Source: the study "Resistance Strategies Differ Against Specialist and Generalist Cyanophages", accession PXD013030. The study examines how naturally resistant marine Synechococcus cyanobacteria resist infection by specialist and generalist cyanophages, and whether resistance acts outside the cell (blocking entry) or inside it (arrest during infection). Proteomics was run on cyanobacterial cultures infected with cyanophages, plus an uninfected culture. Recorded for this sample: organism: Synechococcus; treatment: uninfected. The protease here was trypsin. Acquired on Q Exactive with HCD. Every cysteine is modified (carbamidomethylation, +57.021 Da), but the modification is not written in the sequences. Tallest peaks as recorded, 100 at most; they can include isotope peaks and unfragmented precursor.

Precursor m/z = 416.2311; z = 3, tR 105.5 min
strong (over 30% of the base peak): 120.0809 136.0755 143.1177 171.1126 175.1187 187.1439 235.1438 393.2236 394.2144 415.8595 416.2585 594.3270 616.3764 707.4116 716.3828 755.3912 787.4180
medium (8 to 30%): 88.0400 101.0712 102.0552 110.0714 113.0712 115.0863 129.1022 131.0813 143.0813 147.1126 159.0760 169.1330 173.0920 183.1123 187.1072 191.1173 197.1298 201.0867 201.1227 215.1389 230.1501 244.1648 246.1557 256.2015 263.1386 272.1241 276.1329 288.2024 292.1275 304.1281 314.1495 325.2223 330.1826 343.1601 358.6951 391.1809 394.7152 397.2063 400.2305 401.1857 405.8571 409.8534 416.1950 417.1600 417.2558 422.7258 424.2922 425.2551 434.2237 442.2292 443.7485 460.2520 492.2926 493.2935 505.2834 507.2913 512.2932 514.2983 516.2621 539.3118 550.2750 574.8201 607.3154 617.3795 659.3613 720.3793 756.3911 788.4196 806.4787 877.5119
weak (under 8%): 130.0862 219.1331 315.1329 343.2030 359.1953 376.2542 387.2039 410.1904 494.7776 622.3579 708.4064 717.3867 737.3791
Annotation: {"175.12": "y1 +R", "246.16": "y2 +A", "393.22": "y3 +F", "492.29": "y4 +V", "607.32": "y5 +D", "325.22": "b3 +KPV", "424.29": "b4 +V", "539.31": "b5 +D", "755.39": "b7 +TD", "622.36": "b6-H2O", "737.38": "b7-H2O", "88.04": "imm. D", "120.08": "imm. F", "493.29": "y4 M+1", "756.39": "b7 M+1"}
Candidate: KPVVDTDVFAR, 99%
Theoretical neutral mass: 1245.6717 Da | Mass error: -0.2 ppm | Intensity explained: 19% | Bond coverage: 8 of 10
Further peaks fit a co-eluting peptide: VAAEAVLSMTKK (3+), giving y1 147.11, b2 171.11, y3 376.25, b5 442.23, y4 507.29, y5 594.33, y6 707.41, y7 806.48, y8 877.51